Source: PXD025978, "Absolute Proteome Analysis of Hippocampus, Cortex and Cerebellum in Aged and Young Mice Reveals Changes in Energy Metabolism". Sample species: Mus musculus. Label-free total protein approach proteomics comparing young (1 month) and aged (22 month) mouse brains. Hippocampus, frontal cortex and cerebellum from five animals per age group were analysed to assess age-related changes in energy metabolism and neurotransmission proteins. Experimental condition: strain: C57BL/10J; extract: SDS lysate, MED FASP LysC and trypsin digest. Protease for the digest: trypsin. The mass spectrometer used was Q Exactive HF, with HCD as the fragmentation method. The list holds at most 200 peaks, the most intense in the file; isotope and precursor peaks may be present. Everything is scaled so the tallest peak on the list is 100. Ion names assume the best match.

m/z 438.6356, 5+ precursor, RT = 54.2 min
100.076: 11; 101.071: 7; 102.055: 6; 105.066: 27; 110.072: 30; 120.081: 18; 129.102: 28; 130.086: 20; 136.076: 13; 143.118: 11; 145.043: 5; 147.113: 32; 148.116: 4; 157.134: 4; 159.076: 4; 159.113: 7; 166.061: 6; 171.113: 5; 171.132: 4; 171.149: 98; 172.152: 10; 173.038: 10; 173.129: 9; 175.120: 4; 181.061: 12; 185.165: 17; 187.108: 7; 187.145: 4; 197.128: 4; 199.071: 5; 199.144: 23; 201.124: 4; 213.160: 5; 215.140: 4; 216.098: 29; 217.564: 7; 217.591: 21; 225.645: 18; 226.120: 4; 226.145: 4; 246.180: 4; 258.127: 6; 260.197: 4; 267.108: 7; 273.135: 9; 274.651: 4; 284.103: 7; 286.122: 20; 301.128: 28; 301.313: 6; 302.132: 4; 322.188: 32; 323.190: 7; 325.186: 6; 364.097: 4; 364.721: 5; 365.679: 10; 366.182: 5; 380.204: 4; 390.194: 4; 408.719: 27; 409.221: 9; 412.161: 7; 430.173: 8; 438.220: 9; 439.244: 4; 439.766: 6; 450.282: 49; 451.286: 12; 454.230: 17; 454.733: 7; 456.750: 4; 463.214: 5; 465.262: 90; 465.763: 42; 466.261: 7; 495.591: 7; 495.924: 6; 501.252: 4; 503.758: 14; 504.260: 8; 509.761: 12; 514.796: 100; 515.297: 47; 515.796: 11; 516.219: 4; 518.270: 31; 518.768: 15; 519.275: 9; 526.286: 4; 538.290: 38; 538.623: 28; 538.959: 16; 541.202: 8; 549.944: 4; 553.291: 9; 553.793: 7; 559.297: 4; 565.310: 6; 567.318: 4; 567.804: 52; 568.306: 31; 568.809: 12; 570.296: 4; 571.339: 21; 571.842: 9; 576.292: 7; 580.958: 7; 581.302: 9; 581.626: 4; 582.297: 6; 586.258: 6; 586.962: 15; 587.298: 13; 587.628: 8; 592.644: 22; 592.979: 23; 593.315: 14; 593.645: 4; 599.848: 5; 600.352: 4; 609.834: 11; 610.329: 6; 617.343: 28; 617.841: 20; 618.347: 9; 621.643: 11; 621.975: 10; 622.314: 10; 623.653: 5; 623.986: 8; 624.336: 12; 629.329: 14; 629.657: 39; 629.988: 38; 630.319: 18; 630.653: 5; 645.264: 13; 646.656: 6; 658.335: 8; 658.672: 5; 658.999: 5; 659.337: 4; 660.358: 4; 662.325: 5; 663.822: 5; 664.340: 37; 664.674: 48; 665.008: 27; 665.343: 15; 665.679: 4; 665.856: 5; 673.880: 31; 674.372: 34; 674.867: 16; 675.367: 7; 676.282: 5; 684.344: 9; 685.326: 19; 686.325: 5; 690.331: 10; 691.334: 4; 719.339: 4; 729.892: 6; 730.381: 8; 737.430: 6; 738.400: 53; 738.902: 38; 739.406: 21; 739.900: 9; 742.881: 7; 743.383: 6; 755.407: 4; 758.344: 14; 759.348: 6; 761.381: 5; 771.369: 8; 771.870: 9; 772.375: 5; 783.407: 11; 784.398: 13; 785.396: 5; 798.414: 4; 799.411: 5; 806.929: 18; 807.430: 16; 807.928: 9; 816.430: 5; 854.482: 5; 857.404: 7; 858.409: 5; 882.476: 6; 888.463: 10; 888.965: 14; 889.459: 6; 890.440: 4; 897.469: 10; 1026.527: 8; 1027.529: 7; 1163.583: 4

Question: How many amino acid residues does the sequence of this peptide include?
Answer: Length: 18 residues.

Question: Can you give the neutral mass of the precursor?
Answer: Subtract 1.00728 from the m/z and multiply the result by 5: 2188.142 Da.

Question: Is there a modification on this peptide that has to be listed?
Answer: None.

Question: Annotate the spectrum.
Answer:
  147.113 y1
  450.282 y3
  225.645 y3²⁺
  565.310 y4
  518.270 y8²⁺
  567.804 y9²⁺
  617.343 y10²⁺
  673.880 y11²⁺
  738.400 y12²⁺
  806.929 y13²⁺
  538.290 y13³⁺
  888.463 y14²⁺
  592.644 y14³⁺
  664.340 y16³⁺
  199.144 b2
  755.407 b13²⁺
  629.657 b16³⁺
  129.102 y1-H2O
  130.086 y1-NH3
  662.325 y5-H2O
  890.440 y7-NH3
  509.761 y8-NH3²⁺
  729.892 y12-NH3²⁺
  798.414 y13-NH3²⁺
  171.149 a2
  159.113 internal VS-CO
  185.165 internal LV-CO
  187.108 internal VS
  213.160 internal LV
  216.098 internal SQ
  267.108 internal HE
  273.135 internal YH-CO
  301.128 internal YH
  412.161 internal YHE-H2O
  430.173 internal YHE
  516.219 internal SQYH
  101.071 immonium Q
  102.055 immonium E
  110.072 immonium H
  120.081 immonium F
  136.076 immonium Y
  148.116 y1 isotope
  172.152 a2 isotope
  226.145 y3²⁺ isotope
  302.132 internal YH isotope
  451.286 y3 isotope
  518.768 y8²⁺ isotope
  538.623 y13³⁺ isotope
  538.959 y13³⁺ 2nd isotope
  568.306 y9²⁺ isotope
  568.809 y9²⁺ 2nd isotope
  592.979 y14³⁺ isotope
  593.315 y14³⁺ 2nd isotope
  593.645 y14³⁺ 3rd isotope
  617.841 y10²⁺ isotope
  618.347 y10²⁺ 2nd isotope
  629.988 b16³⁺ isotope
  630.319 b16³⁺ 2nd isotope
  630.653 b16³⁺ 3rd isotope
  664.674 y16³⁺ isotope
  665.008 y16³⁺ 2nd isotope
  665.343 y16³⁺ 3rd isotope
  738.902 y12²⁺ isotope
  739.406 y12²⁺ 2nd isotope
  807.430 y13²⁺ isotope
  807.928 y13²⁺ 2nd isotope
  888.965 y14²⁺ isotope
  889.459 y14²⁺ 2nd isotope

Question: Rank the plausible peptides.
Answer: VVSQYHELVVQARDDFRK
Posterior probability: 0.99
Could also be: none in contention

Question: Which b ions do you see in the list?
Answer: b2, b13 and b16.